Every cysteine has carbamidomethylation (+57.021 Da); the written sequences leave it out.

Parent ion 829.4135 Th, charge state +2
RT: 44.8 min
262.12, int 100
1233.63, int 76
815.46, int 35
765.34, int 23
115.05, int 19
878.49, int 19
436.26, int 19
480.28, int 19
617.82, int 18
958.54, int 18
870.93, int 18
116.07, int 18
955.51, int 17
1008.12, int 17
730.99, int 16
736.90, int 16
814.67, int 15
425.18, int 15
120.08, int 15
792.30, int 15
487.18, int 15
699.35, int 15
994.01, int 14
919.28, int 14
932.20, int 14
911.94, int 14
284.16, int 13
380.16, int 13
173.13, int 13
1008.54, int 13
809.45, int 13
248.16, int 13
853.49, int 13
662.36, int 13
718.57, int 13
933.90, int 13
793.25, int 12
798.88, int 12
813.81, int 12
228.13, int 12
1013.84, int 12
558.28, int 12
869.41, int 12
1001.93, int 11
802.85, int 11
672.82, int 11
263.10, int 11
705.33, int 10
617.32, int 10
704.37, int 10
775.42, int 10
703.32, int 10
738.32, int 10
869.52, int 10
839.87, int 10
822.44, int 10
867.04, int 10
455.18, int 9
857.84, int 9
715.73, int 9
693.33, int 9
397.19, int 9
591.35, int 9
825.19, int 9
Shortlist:
1. (+43.01)-AFYPEEISSMVLTK	0.40
2. other	0.60
Ions assigned: 248.16 y2 +TK, 591.35 y5 +MVL, 878.49 y8 +ISS, 1233.63 y11 +PEE, 617.32 y11^2, 115.05 b1 +(+43.01)-A, 262.12 b2 +F, 425.18 b3 +Y, 397.19 a3, 120.08 imm. F

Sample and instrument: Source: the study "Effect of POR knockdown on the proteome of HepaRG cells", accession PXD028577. Sample species: Homo sapiens. The sample: strain: HepaRG; material: differentiated HepaRG cells. Proteolysis: trypsin. MS/MS acquired on 6550 iFunnel Q-TOF LC/MS.